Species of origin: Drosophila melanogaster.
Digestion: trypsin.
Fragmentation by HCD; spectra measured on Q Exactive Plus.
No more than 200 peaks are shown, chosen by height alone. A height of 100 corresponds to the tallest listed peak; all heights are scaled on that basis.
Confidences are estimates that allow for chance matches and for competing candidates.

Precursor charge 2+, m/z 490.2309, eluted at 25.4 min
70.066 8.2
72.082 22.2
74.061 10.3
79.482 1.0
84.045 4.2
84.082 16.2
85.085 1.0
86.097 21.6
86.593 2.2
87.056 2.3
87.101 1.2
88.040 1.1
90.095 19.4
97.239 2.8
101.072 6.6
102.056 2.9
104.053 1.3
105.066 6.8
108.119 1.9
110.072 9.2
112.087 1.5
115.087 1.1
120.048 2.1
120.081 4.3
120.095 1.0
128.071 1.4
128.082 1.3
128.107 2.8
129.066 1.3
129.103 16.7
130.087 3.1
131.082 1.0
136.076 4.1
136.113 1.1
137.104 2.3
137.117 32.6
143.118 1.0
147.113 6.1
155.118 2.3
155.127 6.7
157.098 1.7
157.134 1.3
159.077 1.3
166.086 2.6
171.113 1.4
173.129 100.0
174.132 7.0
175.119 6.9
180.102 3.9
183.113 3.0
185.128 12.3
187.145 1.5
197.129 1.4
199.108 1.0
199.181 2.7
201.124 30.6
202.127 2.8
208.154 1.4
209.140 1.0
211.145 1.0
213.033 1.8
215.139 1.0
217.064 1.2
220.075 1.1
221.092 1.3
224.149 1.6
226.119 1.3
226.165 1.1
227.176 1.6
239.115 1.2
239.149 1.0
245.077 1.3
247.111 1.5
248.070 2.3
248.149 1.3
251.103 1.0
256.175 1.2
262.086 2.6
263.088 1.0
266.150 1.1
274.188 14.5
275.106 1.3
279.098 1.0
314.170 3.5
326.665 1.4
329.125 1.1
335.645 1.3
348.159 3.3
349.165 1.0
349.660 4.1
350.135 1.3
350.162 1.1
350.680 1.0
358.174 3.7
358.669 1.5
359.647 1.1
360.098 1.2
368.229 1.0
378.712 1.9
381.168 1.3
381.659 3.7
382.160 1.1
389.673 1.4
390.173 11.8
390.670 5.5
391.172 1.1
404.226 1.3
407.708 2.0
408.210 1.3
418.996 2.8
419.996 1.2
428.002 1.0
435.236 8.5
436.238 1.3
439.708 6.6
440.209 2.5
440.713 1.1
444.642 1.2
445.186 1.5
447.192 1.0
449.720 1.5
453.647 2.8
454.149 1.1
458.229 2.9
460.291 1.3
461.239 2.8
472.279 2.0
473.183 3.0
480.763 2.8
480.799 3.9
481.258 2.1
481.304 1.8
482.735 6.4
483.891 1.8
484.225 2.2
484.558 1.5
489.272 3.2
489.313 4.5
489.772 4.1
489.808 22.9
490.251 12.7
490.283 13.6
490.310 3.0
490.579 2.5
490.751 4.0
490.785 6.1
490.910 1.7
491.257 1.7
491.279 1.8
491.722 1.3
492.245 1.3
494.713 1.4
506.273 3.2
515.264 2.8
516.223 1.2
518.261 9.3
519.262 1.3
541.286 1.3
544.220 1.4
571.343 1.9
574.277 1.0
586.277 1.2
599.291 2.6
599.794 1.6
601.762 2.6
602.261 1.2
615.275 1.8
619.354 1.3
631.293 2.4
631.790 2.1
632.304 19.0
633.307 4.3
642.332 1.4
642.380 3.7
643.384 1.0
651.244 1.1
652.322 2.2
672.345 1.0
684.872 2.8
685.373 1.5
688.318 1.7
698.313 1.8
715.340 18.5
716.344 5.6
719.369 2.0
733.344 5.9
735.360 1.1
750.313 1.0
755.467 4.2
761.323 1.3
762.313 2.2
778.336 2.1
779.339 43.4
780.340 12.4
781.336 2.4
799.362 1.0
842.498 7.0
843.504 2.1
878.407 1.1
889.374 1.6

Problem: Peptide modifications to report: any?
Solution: Yes. Present: oxidation on M3 and a heavy SILAC label on R8.

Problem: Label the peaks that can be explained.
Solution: y1 at 185.13; y2 at 314.17; y3 at 461.24; y4 at 518.26; y5 at 632.30; y6 at 779.34; y6²⁺ at 390.17; y7 at 878.41; y7²⁺ at 439.71; b2 at 201.12; b3 at 348.16; y5-NH3 at 615.28; y6-CH4SO at 715.34; y6-H2O at 761.32; y6-NH3 at 762.31; y6-CH4SO²⁺ at 358.17; y6-H2O²⁺ at 381.17; y6-NH3²⁺ at 381.66; y7-CH4SO²⁺ at 407.71; b2-H2O at 183.11; a1 at 74.06; a2 at 173.13; parent-CH4SO²⁺ at 458.23; int VM[+15.9949] at 247.11; int M[+15.9949]N at 262.09; imm. V at 72.08; imm. E-H2O at 84.05; imm. N at 87.06; imm. E at 102.06; imm. M at 104.05; imm. F at 120.08; a2 M+1 at 174.13; b2 M+1 at 202.13; int M[+15.9949]N M+1 at 263.09; b3 M+1 at 349.17; y6-NH3²⁺ M+1 at 382.16; y7-CH4SO²⁺ M+1 at 408.21; y7²⁺ M+1 at 440.21; y7²⁺ M+2 at 440.71; y4 M+1 at 519.26; y5 M+1 at 633.31; y6-CH4SO M+1 at 716.34; y6 M+1 at 780.34

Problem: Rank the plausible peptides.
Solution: {"TVM[+15.9949]NGFER[+10.0083]": "very high"}

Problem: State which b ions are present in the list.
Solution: b2 and b3.

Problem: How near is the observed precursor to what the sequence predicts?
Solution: Error +0.4 ppm vs. calculated m/z 490.2307.

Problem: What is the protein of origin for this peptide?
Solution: choline-phosphate cytidylyltransferase (Pcyt1, Q7K4C7), residues 254 to 261 (other genes whose proteins hold it: 1).

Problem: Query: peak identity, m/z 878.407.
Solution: Peak m/z 878.407 -> y7: the last 7 residues (VMNGFER), charge 1+.